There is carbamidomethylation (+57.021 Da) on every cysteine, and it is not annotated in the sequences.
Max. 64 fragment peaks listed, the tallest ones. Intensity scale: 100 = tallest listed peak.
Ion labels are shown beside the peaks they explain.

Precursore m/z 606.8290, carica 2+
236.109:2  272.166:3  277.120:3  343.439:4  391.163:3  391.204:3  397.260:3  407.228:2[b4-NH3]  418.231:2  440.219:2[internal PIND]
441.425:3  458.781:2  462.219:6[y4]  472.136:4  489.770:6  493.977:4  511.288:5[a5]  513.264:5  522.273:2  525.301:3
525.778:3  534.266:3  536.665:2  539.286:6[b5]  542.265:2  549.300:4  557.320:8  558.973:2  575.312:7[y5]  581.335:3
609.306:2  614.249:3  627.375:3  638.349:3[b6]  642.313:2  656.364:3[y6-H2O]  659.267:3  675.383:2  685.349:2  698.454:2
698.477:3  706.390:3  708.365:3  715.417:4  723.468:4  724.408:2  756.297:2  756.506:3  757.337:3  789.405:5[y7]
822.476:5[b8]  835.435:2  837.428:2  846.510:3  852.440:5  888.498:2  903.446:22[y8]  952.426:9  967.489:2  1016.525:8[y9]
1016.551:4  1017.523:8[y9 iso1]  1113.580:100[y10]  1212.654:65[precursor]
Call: VPINDVLAEDK
Confidence in the match: very high
Other candidates: none
Monoisotopic mass: 1211.6398 Da | Mass error: +3.0 ppm | Bonds covered: 8 of 10 | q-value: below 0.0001 | Protein match: Small ribosomal subunit protein mS22 (MRPS22, P82650) | Order not shown by the fragments: E9-K11

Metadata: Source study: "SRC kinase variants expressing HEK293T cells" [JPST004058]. The sample comes from Homo sapiens. The sample: strain: HEK293T; material: cell lysate; extract: TiO2 phosphopeptide enrichment. Peptides were generated by digestion with trypsin.